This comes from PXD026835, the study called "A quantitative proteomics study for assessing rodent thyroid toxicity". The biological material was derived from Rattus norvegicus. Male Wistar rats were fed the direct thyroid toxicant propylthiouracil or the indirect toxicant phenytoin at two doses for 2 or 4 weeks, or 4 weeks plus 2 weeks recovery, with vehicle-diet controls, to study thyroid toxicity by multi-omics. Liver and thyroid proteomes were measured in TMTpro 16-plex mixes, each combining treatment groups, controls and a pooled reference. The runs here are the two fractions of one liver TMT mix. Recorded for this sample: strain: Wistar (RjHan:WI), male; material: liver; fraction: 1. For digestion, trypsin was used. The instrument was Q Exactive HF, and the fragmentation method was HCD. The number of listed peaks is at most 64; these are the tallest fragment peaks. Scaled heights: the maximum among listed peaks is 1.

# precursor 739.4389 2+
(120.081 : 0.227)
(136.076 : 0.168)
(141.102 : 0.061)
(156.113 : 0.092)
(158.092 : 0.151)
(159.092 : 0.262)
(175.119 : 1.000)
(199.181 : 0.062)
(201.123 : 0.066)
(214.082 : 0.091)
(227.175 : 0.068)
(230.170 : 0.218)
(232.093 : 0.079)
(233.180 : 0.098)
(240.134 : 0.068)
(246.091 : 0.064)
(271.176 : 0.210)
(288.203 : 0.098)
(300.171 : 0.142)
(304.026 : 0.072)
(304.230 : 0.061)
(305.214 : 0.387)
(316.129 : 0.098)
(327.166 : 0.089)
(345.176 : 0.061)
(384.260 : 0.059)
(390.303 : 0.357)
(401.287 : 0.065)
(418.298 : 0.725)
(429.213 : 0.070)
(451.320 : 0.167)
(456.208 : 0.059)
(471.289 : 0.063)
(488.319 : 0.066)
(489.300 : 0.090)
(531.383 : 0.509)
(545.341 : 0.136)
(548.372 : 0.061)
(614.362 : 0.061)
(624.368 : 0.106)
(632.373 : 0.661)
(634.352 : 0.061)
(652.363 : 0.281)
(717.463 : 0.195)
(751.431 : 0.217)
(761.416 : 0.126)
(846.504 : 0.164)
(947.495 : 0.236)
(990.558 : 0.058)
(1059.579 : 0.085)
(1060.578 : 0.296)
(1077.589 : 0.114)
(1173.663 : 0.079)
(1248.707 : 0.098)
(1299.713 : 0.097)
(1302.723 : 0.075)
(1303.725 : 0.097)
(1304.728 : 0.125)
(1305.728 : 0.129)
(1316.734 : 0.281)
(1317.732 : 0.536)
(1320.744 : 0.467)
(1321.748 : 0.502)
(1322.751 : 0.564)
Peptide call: (+304.21)-LLWESGSLLR [confident, 99%]
PTMs: a TMTpro tag on the N-terminus; Chemical formula: C62[13C]7H113N15[15N]2O18; Mass error: +0.5 ppm; Matched intensity: 56%; Protein match: Complement C3 (C3, P01026)
Fragment matches:
* 175.119 = y1
* 418.298 = b1
* 632.373 = y6
* 531.383 = b2
* 305.214 = cleaved tag
* 390.303 = a1
* 1060.578 = y9
* 159.092 = imm(W)
* 947.495 = y8
* 271.176 = y2-NH3
* 717.463 = b3
* 846.504 = b4
* 158.092 = y1-NH3
* 300.171 = int. LW
* 545.341 = y5
* 761.416 = y7
* 1077.589 = b7
* 288.203 = y2
* 316.129 = int. WE
* 214.082 = int. SGS-H2O
* 1059.579 = b7-H2O
* 232.093 = int. SGS
* 429.213 = int. LWE
* 227.175 = int. LL
* 488.319 = y4
* 201.123 = int. SL
* 401.287 = y3
* 471.289 = y4-NH3
* 199.181 = int. LL-CO
* 345.176 = int. SGSL
* 614.362 = y6-H2O
* 384.260 = y3-NH3
* 990.558 = b6